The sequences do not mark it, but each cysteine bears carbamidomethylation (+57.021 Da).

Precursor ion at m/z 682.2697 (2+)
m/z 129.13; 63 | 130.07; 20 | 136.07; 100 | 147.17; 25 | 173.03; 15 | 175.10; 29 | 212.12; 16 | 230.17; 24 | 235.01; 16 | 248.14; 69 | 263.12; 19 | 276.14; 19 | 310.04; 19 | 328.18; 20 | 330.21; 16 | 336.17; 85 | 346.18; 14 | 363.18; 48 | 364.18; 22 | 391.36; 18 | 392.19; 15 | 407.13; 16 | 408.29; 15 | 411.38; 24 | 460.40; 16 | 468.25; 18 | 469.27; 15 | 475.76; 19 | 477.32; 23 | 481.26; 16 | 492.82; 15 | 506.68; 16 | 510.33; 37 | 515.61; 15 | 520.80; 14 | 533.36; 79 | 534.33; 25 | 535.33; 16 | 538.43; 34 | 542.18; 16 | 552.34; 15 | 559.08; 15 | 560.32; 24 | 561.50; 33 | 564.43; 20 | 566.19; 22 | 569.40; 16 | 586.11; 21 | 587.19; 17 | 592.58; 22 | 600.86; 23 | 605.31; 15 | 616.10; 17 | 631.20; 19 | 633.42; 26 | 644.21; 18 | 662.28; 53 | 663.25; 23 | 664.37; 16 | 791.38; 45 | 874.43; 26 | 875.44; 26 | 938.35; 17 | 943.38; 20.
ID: GSNS(ph)M(ox)EEGLSTR [55%] or GS(ph)NSM(ox)EEGLSTR [45%]
The doubt is over which residue is modified.
From protein: Vacuolar membrane protease (PFF1, P38244)
Location: 605-616
Precursor neutral mass: 1362.525 Da
Annotation under the best match: 175.10 y1, 276.14 y2, 363.18 y3, 533.36 y5, 662.28 y6, 791.38 y7, 938.35 y8, 346.18 y3-NH3, 561.50 y10-H3PO4^2, 328.18 b4-H3PO4, 633.42 parent-H3PO4^2, 534.33 y5 iso1, 663.25 y6 iso1

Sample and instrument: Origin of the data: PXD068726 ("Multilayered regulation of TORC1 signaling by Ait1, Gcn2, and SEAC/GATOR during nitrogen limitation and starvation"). Sample source (organism): Saccharomyces cerevisiae. The sample was digested using trypsin. MS/MS acquired on Orbitrap Fusion Lumos. The fragment scans are low resolution (about ±0.5 m/z).